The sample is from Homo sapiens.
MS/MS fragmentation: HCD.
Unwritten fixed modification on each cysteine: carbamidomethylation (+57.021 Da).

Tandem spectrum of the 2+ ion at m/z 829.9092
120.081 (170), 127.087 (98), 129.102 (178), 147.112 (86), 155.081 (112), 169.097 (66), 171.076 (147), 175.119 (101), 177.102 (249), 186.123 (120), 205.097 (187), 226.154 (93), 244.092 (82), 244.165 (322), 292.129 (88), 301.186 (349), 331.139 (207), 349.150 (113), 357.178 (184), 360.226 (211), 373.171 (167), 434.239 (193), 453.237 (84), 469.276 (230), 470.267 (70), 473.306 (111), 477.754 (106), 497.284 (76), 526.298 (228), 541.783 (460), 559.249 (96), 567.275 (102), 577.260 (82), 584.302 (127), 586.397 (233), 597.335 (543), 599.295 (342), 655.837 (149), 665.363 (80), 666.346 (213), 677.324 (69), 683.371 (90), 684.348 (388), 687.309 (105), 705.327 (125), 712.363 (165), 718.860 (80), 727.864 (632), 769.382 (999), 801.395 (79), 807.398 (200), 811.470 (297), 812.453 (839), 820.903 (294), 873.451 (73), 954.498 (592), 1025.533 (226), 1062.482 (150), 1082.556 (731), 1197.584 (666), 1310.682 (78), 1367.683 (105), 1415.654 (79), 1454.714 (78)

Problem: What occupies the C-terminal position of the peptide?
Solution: Glycine [G].

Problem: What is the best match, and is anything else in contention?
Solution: GFSGLDGAKGDAGPAGPKG
Match confidence: 98%

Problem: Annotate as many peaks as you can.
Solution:
m/z 769.382: y9
m/z 1082.556: y13
m/z 1197.584: y14
m/z 727.864: y17^2
m/z 954.498: y11
m/z 541.783: y13^2
m/z 684.348: y16^2
m/z 301.186: y3
m/z 599.295: y14^2
m/z 820.903: p-18^2
m/z 177.102: a2
m/z 526.298: y6
m/z 1025.533: y12
m/z 331.139: b4-18
m/z 205.097: b2
m/z 357.178: int(LDGA)
m/z 120.081: imm. F
m/z 373.171: int(SGLD)
m/z 655.837: y15^2
m/z 186.123: y2-18
m/z 349.150: b4
m/z 155.081: int(GP)
m/z 477.754: y11^2
m/z 687.309: b8-18
m/z 1367.683: y16
m/z 127.087: int(GP-28)
m/z 559.249: b6-18
m/z 226.154: int(PK)
m/z 292.129: b3
m/z 244.092: int(DGA)
m/z 577.260: b6
m/z 718.860: y17-18^2
m/z 801.395: y18^2
m/z 1454.714: y17
m/z 169.097: int(PA)

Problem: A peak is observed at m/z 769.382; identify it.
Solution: The peak at m/z 769.382 is the ion y9, which here means the last 9 residues (DAGPAGPKG), charge 1+.

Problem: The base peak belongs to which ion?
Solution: The peak at m/z 769.382 is the ion y9, which here means the last 9 residues (DAGPAGPKG), charge 1+.

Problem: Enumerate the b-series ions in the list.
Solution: b2, b3, b4 and b6.

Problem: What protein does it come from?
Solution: Collagen alpha-1(I) chain (COL1A1, P02452), residues 269 to 287.